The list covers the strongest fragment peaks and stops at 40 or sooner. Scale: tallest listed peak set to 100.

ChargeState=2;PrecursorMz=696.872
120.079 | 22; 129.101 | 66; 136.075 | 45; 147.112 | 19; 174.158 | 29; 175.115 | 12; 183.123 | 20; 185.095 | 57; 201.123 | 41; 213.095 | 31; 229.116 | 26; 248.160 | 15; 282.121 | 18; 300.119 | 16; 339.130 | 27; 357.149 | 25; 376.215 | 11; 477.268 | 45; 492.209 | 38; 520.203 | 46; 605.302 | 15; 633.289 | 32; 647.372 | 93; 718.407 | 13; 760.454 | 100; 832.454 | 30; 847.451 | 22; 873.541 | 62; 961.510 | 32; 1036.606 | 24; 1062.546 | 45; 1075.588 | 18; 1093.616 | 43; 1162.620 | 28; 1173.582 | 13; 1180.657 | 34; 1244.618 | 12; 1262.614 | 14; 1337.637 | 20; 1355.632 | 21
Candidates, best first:
- DPSGYIIGITQTK (prob. 0.99)
PTMs: none
Elemental formula: C62H101N15O21
Theoretical neutral mass: 1391.7296 Da
Matched intensity: 61%
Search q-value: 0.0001
Measured neutral mass: 1391.729 Da
Peak annotations:
ion	m/z
y1	147.11
y2	248.16
y3	376.22
y4	477.27
y6	647.37
y7	760.45
y8	873.54
y9	1036.61
y10	1093.62
y11	1180.66
b3	300.12
b5	520.20
b6	633.29
y1-H2O	129.10
b4-H2O	339.13
a2	185.10
a5	492.21
imm(Y)	136.08

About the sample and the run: The digesting enzyme was trypsin.